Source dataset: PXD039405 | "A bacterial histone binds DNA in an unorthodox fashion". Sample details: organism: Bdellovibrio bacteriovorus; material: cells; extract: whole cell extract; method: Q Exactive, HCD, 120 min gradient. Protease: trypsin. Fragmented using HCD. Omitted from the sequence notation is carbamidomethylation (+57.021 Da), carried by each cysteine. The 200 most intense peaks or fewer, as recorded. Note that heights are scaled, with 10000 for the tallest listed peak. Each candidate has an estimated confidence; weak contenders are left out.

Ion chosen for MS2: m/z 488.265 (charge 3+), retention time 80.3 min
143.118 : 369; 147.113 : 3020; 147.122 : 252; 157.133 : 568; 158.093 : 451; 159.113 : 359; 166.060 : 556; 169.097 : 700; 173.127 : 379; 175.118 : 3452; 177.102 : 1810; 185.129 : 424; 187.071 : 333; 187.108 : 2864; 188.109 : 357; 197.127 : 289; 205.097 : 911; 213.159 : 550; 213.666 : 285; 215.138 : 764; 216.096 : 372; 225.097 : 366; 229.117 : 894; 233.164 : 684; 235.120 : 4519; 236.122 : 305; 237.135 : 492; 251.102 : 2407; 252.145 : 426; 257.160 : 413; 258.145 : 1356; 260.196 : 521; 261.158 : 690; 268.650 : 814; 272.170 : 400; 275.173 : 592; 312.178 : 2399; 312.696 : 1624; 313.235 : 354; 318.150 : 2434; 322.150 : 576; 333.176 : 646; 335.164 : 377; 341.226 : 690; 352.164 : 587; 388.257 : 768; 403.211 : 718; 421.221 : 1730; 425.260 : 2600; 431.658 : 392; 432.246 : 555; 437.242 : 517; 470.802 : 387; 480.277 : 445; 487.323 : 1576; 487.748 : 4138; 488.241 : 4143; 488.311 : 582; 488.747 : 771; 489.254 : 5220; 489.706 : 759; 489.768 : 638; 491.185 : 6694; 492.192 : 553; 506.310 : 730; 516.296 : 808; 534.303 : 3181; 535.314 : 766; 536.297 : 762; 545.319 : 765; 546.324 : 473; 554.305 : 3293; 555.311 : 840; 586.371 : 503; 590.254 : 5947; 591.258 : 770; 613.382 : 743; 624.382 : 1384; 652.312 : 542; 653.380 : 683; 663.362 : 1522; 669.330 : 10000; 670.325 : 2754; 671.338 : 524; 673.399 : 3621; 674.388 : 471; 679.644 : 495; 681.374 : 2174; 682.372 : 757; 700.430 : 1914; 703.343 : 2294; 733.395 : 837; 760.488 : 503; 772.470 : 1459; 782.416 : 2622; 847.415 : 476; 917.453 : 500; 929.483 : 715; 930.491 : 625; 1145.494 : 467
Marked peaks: y5 669.33, b2 235.12, y1 175.12, y4 554.31, b5 534.30, y6 782.42, y3 425.26, y2 312.18, b6 681.37, b4 421.22, b6-H2O 663.36, y4 M+1 555.31, y4-H2O(2+) 268.65, b5-H2O 516.30, y4-H2O 536.30, b6 M+1 682.37, a5 506.31, b4-H2O 403.21, y7 929.48, a6 653.38, y7 M+1 930.49, b3 322.15, y5-NH3 652.31, y1-NH3 158.09, y5(2+) 335.16, b2 M+1 236.12
Assignment: PHSVLFIDEIHR, near certain
PTMs: none | Monoisotopic mass: 1461.7728 Da | Intensity explained: 35% | Source protein: Holliday junction branch migration complex subunit RuvB (ruvB, P61529) | Measured neutral mass: 1461.773 Da